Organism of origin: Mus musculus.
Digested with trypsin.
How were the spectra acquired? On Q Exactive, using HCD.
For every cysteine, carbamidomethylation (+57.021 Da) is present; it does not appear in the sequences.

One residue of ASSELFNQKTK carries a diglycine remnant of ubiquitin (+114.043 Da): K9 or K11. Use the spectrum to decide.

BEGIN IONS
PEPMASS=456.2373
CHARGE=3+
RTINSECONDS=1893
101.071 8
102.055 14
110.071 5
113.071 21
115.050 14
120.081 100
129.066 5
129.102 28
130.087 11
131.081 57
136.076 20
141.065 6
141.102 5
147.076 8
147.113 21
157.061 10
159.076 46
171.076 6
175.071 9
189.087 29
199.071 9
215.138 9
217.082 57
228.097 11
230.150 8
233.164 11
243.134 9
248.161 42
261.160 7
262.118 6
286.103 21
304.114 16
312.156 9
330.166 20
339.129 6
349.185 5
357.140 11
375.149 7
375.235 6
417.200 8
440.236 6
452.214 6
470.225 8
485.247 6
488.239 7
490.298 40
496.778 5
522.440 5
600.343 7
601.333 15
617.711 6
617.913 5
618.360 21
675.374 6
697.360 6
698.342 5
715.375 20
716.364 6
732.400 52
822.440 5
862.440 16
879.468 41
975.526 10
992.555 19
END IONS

The site turns out to be K9: ASSELFNQK[GG]TK. Localization to K9 is in line with y1 at 147.113 and y2 at 248.161; localization to K11 is not.

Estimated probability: 0.99
Fragment assignments:
* 120.081 = imm(F)
* 131.081 = a2
* 217.082 = int. SE
* 732.400 = y5
* 159.076 = b2
* 248.161 = y2
* 879.468 = y6
* 490.298 = y3
* 189.087 = int. SE-CO
* 129.102 = y1-H2O
* 147.113 = y1
* 286.103 = int. SSE-H2O
* 618.360 = y4
* 715.375 = y5-NH3
* 330.166 = int. SEL
* 992.555 = y7
* 862.440 = y6-NH3
* 304.114 = int. SSE
* 601.333 = y4-NH3
* 102.055 = imm(E)
* 228.097 = b3-H2O
* 233.164 = int. LF-CO
* 357.140 = b4-H2O
* 130.087 = y1-NH3
* 157.061 = int. SS-H2O
* 975.526 = y7-NH3
* 199.071 = int. SE-H2O
* 215.138 = int. EL-CO
* 312.156 = int. SEL-H2O
* 243.134 = int. EL
* 175.071 = int. SS
* 417.200 = int. SSEL
* 147.076 = int. SS-CO
* 230.150 = y2-H2O
* 101.071 = imm(Q)
* 470.225 = b5-H2O
* 600.343 = y4-H2O
* 488.239 = b5
* 375.149 = b4
* 261.160 = int. LF
* 440.236 = y6++
* 262.118 = int. FN
* 141.065 = b2-H2O
* 485.247 = int. NQK[GG]
* 496.778 = y7++